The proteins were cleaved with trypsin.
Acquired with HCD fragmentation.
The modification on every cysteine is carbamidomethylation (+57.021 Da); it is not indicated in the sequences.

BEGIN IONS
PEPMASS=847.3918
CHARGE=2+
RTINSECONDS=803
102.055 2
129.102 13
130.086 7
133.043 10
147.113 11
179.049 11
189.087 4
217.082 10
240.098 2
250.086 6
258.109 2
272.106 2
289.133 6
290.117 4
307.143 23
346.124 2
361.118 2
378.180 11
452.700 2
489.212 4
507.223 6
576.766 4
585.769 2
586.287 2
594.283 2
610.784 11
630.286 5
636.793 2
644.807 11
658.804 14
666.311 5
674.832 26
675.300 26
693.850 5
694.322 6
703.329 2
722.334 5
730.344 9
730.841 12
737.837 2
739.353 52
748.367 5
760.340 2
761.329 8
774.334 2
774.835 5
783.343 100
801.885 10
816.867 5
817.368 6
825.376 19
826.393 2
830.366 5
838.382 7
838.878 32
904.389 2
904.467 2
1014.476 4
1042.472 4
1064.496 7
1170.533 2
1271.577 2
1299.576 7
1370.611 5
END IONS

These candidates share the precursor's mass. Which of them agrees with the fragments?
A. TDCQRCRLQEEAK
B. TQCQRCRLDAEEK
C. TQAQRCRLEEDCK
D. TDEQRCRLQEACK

The answer is D.

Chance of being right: 0.99
Annotated peaks: 102.055 (Imm-E), 129.102 (y(1)-H2O), 130.086 (y(1)-NH3), 133.043 (Imm-C(cam)), 147.113 (y(1)), 189.087 (a(2)), 217.082 (b(2)), 240.098 (int EQ-H2O), 258.109 (int EQ), 289.133 (y(2)-H2O), 290.117 (y(2)-NH3), 307.143 (y(2)), 346.124 (b(3)), 361.118 (int EAC), 378.180 (y(3)), 489.212 (y(4)-H2O), 507.223 (y(4)), 585.769 (b(9)-NH3++), 594.283 (b(9)++), 630.286 (b(5)), 658.804 (b(10)++), 674.832 (y(10)++), 694.322 (b(11)++), 730.841 (y(11)-NH3++), 739.353 (y(11)++), 748.367 (y(6)), 774.334 (b(12)++), 838.382 (precursor-H2O++), 838.878 (precursor-NH3++), 904.467 (y(7)), 1042.472 (b(8)-NH3), 1064.496 (y(8)), 1170.533 (b(9)-NH3), 1299.576 (b(10)-NH3), 1370.611 (b(11)-NH3)